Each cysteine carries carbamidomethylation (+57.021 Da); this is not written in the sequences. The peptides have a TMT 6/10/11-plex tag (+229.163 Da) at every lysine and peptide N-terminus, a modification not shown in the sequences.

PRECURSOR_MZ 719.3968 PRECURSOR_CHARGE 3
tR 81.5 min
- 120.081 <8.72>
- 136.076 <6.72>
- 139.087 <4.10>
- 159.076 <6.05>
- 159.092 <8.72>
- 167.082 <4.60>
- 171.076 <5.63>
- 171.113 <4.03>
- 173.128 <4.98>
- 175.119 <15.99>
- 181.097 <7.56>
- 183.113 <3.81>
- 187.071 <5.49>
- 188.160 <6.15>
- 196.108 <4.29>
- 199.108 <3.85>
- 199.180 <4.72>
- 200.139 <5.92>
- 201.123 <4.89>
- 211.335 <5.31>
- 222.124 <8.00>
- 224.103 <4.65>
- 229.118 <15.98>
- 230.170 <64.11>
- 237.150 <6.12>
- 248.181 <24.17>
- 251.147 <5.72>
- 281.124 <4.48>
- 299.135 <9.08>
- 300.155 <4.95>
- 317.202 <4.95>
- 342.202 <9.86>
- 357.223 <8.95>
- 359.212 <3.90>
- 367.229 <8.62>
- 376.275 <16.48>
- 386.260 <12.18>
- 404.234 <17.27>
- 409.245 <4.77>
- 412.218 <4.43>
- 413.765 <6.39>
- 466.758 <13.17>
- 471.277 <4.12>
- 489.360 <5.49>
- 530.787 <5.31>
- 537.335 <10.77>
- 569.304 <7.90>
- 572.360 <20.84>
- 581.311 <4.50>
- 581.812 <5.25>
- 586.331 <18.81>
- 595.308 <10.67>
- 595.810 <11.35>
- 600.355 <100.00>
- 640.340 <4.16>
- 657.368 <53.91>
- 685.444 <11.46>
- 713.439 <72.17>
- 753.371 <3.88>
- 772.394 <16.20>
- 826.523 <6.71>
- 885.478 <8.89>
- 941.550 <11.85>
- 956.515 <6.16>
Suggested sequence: SSPVIIDASTAIDAPSNLR
Posterior probability: 99%
Modified residues: only the fixed ones
Intensity explained: 65%
Backbone bonds with an ion: 12 of 18
Protein: Fibronectin (Fn1, P11276)
Observed mass: 2155.169 Da
Identified fragments:
- 120.081 <8.72> unassigned
- 136.076 <6.72> unassigned
- 139.087 <4.10> unassigned
- 159.076 <6.05> AS internal
- 159.092 <8.72> unassigned
- 167.082 <4.60> unassigned
- 171.076 <5.63> unassigned
- 171.113 <4.03> unassigned
- 173.128 <4.98> unassigned
- 175.119 <15.99> y(1)
- 181.097 <7.56> unassigned
- 183.113 <3.81> unassigned
- 187.071 <5.49> DA internal
- 188.160 <6.15> unassigned
- 196.108 <4.29> unassigned
- 199.108 <3.85> unassigned
- 199.180 <4.72> unassigned
- 200.139 <5.92> unassigned
- 201.123 <4.89> ID-CO internal
- 211.335 <5.31> unassigned
- 222.124 <8.00> unassigned
- 224.103 <4.65> unassigned
- 229.118 <15.98> ID internal
- 230.170 <64.11> whole tag
- 237.150 <6.12> unassigned
- 248.181 <24.17> unassigned
- 251.147 <5.72> unassigned
- 281.124 <4.48> PSN-H2O internal
- 299.135 <9.08> PSN internal
- 300.155 <4.95> IDA internal
- 317.202 <4.95> b(1)
- 342.202 <9.86> IID internal
- 357.223 <8.95> unassigned
- 359.212 <3.90> unassigned
- 367.229 <8.62> unassigned
- 376.275 <16.48> unassigned
- 386.260 <12.18> unassigned
- 404.234 <17.27> b(2)
- 409.245 <4.77> unassigned
- 412.218 <4.43> PSNL internal
- 413.765 <6.39> unassigned
- 466.758 <13.17> unassigned
- 471.277 <4.12> unassigned
- 489.360 <5.49> unassigned
- 530.787 <5.31> unassigned
- 537.335 <10.77> unassigned
- 569.304 <7.90> y(5)-NH3
- 572.360 <20.84> a(4)
- 581.311 <4.50> unassigned
- 581.812 <5.25> unassigned
- 586.331 <18.81> y(5)
- 595.308 <10.67> unassigned
- 595.810 <11.35> unassigned
- 600.355 <100.00> b(4)
- 640.340 <4.16> y(6)-NH3
- 657.368 <53.91> y(6)
- 685.444 <11.46> a(5)
- 713.439 <72.17> b(5)
- 753.371 <3.88> unassigned
- 772.394 <16.20> y(7)
- 826.523 <6.71> b(6)
- 885.478 <8.89> y(8)
- 941.550 <11.85> b(7)
- 956.515 <6.16> y(9)

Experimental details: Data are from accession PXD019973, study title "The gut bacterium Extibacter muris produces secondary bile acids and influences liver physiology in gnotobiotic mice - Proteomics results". Sample from Mus musculus. Recorded for this sample: material: liver. The peptides result from digestion with trypsin. Tandem mass spectra were obtained on Q Exactive HF.